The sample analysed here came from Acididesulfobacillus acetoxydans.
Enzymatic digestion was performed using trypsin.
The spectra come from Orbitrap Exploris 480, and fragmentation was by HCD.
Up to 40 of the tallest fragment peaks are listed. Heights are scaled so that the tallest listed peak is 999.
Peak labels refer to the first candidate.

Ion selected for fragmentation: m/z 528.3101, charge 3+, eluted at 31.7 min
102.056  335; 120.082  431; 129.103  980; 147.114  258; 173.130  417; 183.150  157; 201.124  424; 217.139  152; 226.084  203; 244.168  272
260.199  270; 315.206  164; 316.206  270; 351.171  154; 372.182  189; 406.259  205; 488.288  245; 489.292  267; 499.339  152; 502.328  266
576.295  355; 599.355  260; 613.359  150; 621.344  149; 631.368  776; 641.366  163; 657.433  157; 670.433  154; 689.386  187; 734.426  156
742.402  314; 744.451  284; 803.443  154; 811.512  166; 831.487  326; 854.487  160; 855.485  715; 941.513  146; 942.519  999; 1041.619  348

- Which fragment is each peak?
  [(102.06, "a1"), (129.10, "y1-H2O"), (147.11, "y1"), (226.08, "b2-H2O"), (260.20, "y2"), (372.18, "internal-IEE"), (502.33, "y4"), (613.36, "y5-H2O"), (621.34, "b6-H2O"), (631.37, "y5"), (734.43, "b7-H2O"), (744.45, "y6"), (831.49, "y7"), (1041.62, "y9")]

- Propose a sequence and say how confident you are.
  ENGLKPLSIEEILK
Confidence: 99%
Other possibilities: none

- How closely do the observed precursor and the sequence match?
  The computed m/z is 528.3065; the error is therefore +6.7 ppm.

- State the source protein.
  Aldolase-type TIM barrel (DEACI_4105, A0A8S0WIE4), residues 79 to 92.

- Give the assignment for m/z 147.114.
  m/z 147.114 corresponds to y1, i.e. the last residue (K), charge 1+.

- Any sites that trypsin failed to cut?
  Zero.